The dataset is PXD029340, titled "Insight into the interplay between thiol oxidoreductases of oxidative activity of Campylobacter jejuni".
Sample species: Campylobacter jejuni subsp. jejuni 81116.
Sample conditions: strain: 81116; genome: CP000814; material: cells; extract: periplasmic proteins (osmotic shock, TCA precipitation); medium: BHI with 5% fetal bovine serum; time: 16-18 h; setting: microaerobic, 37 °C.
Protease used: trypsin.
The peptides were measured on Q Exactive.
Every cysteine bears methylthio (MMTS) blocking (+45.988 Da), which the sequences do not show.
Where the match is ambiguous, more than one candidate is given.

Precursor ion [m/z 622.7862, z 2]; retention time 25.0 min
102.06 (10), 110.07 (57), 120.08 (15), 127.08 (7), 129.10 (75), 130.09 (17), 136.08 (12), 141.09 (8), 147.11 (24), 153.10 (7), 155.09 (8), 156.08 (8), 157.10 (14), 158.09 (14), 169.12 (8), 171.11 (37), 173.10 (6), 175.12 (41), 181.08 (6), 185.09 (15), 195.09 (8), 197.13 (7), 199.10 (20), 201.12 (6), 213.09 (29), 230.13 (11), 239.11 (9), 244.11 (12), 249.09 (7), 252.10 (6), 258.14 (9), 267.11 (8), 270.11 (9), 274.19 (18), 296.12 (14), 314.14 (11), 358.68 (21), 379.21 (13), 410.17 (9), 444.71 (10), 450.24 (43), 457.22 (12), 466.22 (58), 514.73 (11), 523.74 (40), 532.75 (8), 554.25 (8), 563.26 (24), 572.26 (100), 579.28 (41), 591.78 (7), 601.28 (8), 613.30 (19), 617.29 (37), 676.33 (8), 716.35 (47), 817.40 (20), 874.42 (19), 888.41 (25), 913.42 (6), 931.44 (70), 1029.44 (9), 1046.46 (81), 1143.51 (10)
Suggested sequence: TPDGGTHEAGFR
Estimated probability: 0.99
Other possibilities: none
Modifications: none; Elemental formula: C52H77N17O19; Monoisotopic mass: 1243.5582 Da; Mass error: -0.3 ppm; Intensity explained: 61%; Bond coverage: 9 of 11; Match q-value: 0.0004; Protein match: DNA gyrase subunit B (gyrB, O87667); Location: 271-282; Taxon: Campylobacter jejuni; Observed mass: 1243.558 Da; Residues the ladder does not order: E8-A9, G10-F11
Peak labels:
102.06 10 immonium E
110.07 57 immonium H
120.08 15 immonium F
127.08 7 ?
129.10 75 ?
130.09 17 ?
136.08 12 ?
141.09 8 ?
147.11 24 ?
153.10 7 ?
155.09 8 ?
156.08 8 ?
157.10 14 ?
158.09 14 ?
169.12 8 ?
171.11 37 a2
173.10 6 ?
175.12 41 y1
181.08 6 ?
185.09 15 internal PD-CO
195.09 8 ?
197.13 7 ?
199.10 20 ?
201.12 6 ?
213.09 29 internal PD
230.13 11 ?
239.11 9 internal TH
244.11 12 ?
249.09 7 ?
252.10 6 ?
258.14 9 ?
267.11 8 internal HE
270.11 9 internal PDG
274.19 18 ?
296.12 14 ?
314.14 11 ?
358.68 21 y6²⁺
379.21 13 y3
410.17 9 b5-H2O
444.71 10 ?
450.24 43 ?
457.22 12 y9-H2O²⁺
466.22 58 y9²⁺
514.73 11 y10-H2O²⁺
523.74 40 y10²⁺
532.75 8 ?
554.25 8 ?
563.26 24 y11-H2O²⁺
572.26 100 y11²⁺
579.28 41 y5
591.78 7 ?
601.28 8 ?
613.30 19 ?
617.29 37 ?
676.33 8 ?
716.35 47 y6
817.40 20 y7
874.42 19 y8
888.41 25 ?
913.42 6 ?
931.44 70 y9
1029.44 9 y10-NH3
1046.46 81 y10
1143.51 10 y11